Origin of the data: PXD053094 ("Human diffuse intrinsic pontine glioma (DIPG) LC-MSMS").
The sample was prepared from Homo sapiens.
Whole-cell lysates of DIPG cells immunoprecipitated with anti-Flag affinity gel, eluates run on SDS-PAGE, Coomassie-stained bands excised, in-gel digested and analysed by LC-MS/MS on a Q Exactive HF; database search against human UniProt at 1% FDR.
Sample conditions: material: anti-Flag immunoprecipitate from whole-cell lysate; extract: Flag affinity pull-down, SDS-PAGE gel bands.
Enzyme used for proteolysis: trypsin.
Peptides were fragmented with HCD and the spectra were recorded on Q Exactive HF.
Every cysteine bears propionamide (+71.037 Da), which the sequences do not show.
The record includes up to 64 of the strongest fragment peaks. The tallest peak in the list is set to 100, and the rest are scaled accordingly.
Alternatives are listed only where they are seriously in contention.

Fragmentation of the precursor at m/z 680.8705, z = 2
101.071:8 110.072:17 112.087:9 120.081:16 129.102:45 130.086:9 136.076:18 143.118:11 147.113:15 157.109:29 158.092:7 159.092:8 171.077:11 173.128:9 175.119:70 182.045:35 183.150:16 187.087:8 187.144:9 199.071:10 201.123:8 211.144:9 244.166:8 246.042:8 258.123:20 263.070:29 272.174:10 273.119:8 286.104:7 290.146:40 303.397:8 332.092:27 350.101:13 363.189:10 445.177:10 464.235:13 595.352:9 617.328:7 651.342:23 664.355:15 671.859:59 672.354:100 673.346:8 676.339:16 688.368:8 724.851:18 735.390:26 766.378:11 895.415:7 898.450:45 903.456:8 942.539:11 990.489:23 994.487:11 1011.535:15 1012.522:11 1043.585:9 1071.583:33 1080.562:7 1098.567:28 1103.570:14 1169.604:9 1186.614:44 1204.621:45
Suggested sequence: RPIVEFSLEDR, firm, 99%
Modified residues: none | Theoretical neutral mass: 1359.7147 Da | Precursor error: +8.7 ppm | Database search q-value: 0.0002 | Source protein: RNA-binding protein 28 (RBM28, Q9NW13) | Position in protein: 572-582 | Taxon: Homo sapiens | Observed mass: 1359.726 Da
Annotation: R-NH3 immonium at 112.087; F immonium at 120.081; y1-H2O at 157.109; y1-NH3 at 158.092; y1 at 175.119; y2-NH3 at 273.119; y2 at 290.146; b5 at 595.352; parent-H2O++ at 671.859; parent-NH3++ at 672.354; y6 at 766.378; y7 at 895.415; b8 at 942.539; y8 at 994.487; a9 at 1043.585; b9 at 1071.583; b10 at 1186.614; y10 at 1204.621